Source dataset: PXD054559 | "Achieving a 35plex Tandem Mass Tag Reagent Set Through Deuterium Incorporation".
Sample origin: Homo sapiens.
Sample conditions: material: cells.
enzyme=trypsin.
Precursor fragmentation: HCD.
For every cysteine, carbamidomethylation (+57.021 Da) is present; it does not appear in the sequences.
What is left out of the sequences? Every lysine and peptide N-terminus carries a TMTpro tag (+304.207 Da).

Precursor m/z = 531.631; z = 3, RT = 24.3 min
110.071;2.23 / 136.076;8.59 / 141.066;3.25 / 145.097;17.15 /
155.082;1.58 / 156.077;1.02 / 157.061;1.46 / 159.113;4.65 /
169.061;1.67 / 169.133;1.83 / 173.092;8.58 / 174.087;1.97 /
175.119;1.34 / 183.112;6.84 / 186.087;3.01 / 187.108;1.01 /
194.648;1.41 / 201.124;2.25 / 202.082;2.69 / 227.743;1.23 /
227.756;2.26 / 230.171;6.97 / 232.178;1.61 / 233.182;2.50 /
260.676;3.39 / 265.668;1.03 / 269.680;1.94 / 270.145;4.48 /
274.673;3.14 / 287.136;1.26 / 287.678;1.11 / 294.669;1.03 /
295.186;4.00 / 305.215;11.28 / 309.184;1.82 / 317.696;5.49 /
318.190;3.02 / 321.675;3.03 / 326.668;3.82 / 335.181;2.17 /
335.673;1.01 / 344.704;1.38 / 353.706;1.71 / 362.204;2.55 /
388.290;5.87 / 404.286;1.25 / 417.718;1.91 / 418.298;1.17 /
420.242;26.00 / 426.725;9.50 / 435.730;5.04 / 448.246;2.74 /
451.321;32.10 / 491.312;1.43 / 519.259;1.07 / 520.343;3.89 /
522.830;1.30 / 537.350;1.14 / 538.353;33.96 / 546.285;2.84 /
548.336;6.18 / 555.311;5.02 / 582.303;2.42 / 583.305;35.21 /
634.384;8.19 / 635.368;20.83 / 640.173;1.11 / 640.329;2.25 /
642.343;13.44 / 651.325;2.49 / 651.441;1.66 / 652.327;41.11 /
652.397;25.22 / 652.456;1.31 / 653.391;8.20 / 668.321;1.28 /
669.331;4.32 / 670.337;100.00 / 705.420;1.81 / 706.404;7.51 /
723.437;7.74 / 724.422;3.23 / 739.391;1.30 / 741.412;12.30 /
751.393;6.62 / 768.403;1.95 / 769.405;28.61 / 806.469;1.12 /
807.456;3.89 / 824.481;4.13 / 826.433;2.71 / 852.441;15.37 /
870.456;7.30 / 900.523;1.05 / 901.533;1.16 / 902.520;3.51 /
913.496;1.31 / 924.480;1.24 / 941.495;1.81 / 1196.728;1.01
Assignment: DYSVTANSK - secure, 99%
Modified residues: only the fixed ones | Molecular formula: C57[13C]14H115N13[15N]4O23 | Calculated monoisotopic mass: 1591.8703 Da | Intensity explained: 79% | Bond coverage: 8 of 8 | Protein: L-lactate dehydrogenase B chain (LDHB, P07195) | Organism: Homo sapiens
Labelled peaks: 136.076: imm. Y, 145.097: int TA-CO, 155.082: int TA-H2O, 159.113: int SV-CO, 173.092: int TA, 174.087: int NS-CO, 183.112: int VT-H2O, 186.087: int AN, 187.108: int SV, 201.124: int VT, 202.082: int NS, 260.676: y2-H2O++, 269.680: y2++, 287.136: int TAN, 305.215: cleaved tag, 317.696: y3-H2O++, 318.190: y3-NH3++, 353.706: y4-NH3++, 420.242: b1+, 451.321: y1+, 520.343: y2-H2O+, 538.353: y2+, 555.311: a2+, 583.305: b2+, 634.384: y3-H2O+, 635.368: y3-NH3+, 642.343: a3+, 652.327: b3-H2O+, 652.397: y3+, 670.337: b3+, 705.420: y4-H2O+, 706.404: y4-NH3+, 723.437: y4+, 741.412: a4+, 751.393: b4-H2O+, 769.405: b4+, 806.469: y5-H2O+, 807.456: y5-NH3+, 824.481: y5+, 852.441: b5-H2O+, 870.456: b5+, 913.496: a6+, 941.495: b6+